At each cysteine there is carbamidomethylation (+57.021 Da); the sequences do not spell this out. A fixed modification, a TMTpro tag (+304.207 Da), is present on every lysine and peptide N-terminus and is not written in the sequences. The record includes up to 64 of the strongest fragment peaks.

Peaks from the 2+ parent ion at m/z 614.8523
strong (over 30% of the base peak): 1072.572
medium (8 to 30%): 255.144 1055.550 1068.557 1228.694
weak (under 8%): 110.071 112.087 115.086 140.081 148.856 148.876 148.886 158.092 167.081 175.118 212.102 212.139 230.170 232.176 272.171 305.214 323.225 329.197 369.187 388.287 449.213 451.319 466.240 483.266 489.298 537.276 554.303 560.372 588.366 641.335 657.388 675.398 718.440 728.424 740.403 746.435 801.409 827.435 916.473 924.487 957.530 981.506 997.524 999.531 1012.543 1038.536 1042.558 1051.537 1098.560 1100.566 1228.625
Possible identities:
1. PSVSAPNPR	99%
Chemical formula: C47[13C]7H90N14[15N]2O16; Mass error: +0.3 ppm; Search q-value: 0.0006; Protein match: Valine--tRNA ligase (Vars1, Q9Z1Q9); Location: 325-333; Protein's organism: Mus musculus; Measured neutral mass: 1227.690 Da; Residues the ladder does not order: P6-N7
Ions assigned: immonium R-NH3 = 112.09, y1-NH3 = 158.09, y1 = 175.12, y2-NH3 = 255.14, y2 = 272.17, whole tag = 305.21, y3-NH3 = 369.19, y4-NH3 = 466.24, y4 = 483.27, b2 = 489.30, y5-NH3 = 537.28, y5 = 554.30, a3 = 560.37, b3 = 588.37, y6 = 641.34, b4-H2O = 657.39, b4 = 675.40, a5 = 718.44, b5-H2O = 728.42, y7 = 740.40, b5 = 746.44, y8 = 827.44, b7 = 957.53, prec = 1228.69

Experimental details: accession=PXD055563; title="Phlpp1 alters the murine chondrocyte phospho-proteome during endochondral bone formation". The sample is from Mus musculus. Sample details: material: chondrocytes; extract: total protein (unenriched); fraction: 12. Enzyme: trypsin. These spectra were measured on Orbitrap Fusion Lumos.